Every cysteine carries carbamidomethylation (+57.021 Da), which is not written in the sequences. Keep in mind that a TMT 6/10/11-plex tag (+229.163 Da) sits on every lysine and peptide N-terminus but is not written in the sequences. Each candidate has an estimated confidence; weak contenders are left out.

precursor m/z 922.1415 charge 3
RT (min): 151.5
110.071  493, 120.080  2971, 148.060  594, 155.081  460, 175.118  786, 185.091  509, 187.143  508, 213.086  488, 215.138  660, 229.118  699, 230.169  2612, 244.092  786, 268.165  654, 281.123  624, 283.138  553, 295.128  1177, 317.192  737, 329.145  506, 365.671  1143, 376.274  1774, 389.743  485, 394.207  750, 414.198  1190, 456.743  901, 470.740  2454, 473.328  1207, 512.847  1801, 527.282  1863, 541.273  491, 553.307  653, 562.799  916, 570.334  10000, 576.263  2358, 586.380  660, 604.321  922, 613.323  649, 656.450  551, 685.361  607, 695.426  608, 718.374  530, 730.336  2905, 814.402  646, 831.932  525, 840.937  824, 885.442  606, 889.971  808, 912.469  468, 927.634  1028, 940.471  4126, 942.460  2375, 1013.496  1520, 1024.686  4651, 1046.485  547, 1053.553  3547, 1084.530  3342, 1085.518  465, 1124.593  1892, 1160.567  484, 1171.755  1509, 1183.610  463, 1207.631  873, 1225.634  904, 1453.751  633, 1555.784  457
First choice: EGCPGPLLATLDQVAAGAEDPGVAAR
Reliability: 99%
Modifications: only the fixed ones; Calculated monoisotopic mass: 2763.4064 Da; Backbone bonds with an ion: 17 of 25
Annotation: 175.118 -> y1, 317.192 -> y3, 570.334 -> y6, 685.361 -> y7, 814.402 -> y8, 885.442 -> y9, 942.460 -> y10, 1013.496 -> y11, 1084.530 -> y12, 1183.610 -> y13, 576.263 -> b3, 730.336 -> b5, 940.471 -> b7, 1053.553 -> b8, 1124.593 -> b9, 1225.634 -> b10, 1453.751 -> b12, 553.307 -> y6-NH3, 1207.631 -> b10-H2O, 155.081 -> int PG, 185.091 -> int DP-CO, 187.143 -> int TL-CO, 213.086 -> int DP, 215.138 -> int TL, 229.118 -> int LD, 244.092 -> int DQ, 268.165 -> int GPL, 329.145 -> int AGAE, 414.198 -> int DQVA, 230.169 -> cleaved tag

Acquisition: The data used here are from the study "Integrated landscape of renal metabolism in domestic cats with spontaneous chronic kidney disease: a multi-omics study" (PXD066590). Taxonomy: Felis catus. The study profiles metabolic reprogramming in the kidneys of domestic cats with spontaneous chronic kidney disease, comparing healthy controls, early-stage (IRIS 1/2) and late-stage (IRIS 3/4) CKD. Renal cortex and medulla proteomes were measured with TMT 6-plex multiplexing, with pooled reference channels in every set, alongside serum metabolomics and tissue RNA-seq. Sample details: material: kidney cortex. Protease: trypsin. Instrument: Orbitrap Fusion Lumos.